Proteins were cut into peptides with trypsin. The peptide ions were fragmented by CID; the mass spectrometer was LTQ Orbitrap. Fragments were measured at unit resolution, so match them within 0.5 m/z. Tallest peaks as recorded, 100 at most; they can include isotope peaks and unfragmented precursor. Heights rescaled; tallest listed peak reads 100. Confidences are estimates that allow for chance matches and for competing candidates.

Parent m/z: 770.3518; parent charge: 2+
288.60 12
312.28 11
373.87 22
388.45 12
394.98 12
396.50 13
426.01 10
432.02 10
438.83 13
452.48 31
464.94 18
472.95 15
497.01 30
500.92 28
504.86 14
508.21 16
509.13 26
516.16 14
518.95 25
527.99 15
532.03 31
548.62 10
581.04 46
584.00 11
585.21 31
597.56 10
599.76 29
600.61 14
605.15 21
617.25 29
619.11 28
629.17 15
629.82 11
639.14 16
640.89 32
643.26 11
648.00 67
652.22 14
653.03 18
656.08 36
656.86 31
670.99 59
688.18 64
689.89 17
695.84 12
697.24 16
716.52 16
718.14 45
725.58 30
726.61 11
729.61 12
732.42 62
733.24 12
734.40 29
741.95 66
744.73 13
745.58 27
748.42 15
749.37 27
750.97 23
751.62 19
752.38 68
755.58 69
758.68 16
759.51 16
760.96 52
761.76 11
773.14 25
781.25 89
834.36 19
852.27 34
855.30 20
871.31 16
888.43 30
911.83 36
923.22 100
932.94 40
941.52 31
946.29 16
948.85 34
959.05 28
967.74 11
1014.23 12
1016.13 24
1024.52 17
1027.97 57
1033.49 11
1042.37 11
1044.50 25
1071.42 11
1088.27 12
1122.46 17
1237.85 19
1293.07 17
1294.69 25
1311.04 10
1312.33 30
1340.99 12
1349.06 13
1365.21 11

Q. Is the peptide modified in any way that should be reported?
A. Reportable modification: yes; carbamidomethylation on C3.

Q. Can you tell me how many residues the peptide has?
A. 13 residues.

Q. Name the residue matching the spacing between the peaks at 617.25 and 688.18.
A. Spacing 70.93 -> alanine (A), residue mass 71.04.

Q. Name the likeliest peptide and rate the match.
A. NIC[Carbamidomethyl]QTAAEAENYR 0.99

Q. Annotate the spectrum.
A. y(8) (923.22); y(6) (781.25); b(6) (688.18); parent-H2O++ (760.96); y(4) (581.04); y(7) (852.27); y(11) (1312.33); b(8) (888.43); b(5) (617.25); y(9) (1024.52); b(8)-NH3 (871.31); b(4) (516.16); y(5) (652.22); b(10) (1088.27); b(10)-NH3 (1071.42)

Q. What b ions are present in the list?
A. b4, b5, b6, b8 and b10.

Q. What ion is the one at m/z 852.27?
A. m/z 852.27 represents y(7), namely the last 7 residues (AEAENYR), charge 1+.

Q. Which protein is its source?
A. Nucleotidyltransferase-like protein (C8U37_11127, A0A2T5IJF3), residues 297 to 309.